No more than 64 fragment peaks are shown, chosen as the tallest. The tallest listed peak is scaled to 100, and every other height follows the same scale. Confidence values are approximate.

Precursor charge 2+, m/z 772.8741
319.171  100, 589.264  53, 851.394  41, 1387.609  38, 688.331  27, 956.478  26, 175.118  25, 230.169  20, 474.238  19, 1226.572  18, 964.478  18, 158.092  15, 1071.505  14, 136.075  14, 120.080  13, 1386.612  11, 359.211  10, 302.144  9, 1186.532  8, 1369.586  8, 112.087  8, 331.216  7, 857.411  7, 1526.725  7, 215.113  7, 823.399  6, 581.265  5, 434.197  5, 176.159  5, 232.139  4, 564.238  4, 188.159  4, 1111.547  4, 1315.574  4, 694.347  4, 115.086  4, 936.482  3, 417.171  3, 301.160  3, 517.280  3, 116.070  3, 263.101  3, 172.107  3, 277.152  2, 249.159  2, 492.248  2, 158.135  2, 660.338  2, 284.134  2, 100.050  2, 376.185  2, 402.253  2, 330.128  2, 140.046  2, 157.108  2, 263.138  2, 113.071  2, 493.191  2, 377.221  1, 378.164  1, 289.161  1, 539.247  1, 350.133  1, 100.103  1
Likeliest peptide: [TMT6plex]-EDDVYIFDSGR
Chance of being right: 99%
Alternatives: none
PTMs: a TMT 6/10/11-plex tag on the N-terminus
Elemental formula: C65[13C]4H102N15[15N]O24
Monoisotopic mass: 1543.7357 Da
Backbone bonds with an ion: 10 of 10
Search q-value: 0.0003
Source protein: Gelsolin-like domain-containing protein (NEMVEDRAFT_v1g243391, A7S7K4)
Position in protein: 304-314
Organism: Nematostella vectensis
Peak assignments:
- imm(R-17), 112.087
- imm(F), 120.080
- imm(Y), 136.075
- y1-18, 157.108
- y1-17, 158.092
- y1, 175.118
- y2-17, 215.113
- intact tag, 230.169
- y2, 232.139
- internal YI-28, 249.159
- internal FD, 263.101
- internal VY, 263.138
- internal YI, 277.152
- y3-18, 301.160
- y3-17, 302.144
- y3, 319.171
- internal DDV, 330.128
- a1, 331.216
- internal FDS, 350.133
- b1, 359.211
- internal IFD, 376.185
- internal DVY, 378.164
- y4-17, 417.171
- y4, 434.197
- b2, 474.238
- internal DDVY, 493.191
- internal YIFD, 539.247
- y5-17, 564.238
- y5, 581.265
- b3, 589.264
- a4, 660.338
- b4, 688.331
- y6, 694.347
- a5, 823.399
- b5, 851.394
- y7, 857.411
- a6, 936.482
- y8, 956.478
- b6, 964.478
- y9, 1071.505
- b7, 1111.547
- y10, 1186.532
- b8, 1226.572

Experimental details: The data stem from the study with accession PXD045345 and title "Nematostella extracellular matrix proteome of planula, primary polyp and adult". Source species: Nematostella vectensis. Recorded for this sample: material: decellularized mesoglea (extracellular matrix). Protein digestion was performed with trypsin. Data acquired on Q Exactive.